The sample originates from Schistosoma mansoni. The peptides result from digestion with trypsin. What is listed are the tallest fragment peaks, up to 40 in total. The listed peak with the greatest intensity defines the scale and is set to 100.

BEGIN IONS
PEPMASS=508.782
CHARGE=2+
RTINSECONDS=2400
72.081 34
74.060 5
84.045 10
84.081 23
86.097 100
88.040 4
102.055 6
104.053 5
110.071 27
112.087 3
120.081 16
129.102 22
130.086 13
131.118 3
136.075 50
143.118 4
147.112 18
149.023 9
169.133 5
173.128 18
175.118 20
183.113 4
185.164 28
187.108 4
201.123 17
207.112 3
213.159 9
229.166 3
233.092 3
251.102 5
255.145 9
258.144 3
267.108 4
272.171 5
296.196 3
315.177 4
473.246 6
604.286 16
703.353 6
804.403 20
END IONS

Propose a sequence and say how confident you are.
LVTVMSNPR
Posterior probability: 99%
Lower-ranked matches: none

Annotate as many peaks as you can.
72.081 [imm. V], 74.060 [imm. T], 86.097 [imm. L/I], 104.053 [imm. M], 112.087 [imm. R-NH3], 173.128 [internal-VT-CO], 175.118 [y1], 183.113 [internal-VT-H2O], 185.164 [a2], 201.123 [internal-VT], 213.159 [b2], 255.145 [y2-NH3], 272.171 [y2], 296.196 [b3-H2O], 473.246 [y4], 604.286 [y5], 703.353 [y6], 804.403 [y7]

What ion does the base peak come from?
The peak at m/z 86.097 comes from imm. L/I, that is, the immonium ion of leucine or isoleucine.

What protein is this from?
Small ribosomal subunit protein uS13 (G4VH28), residues 67 to 75.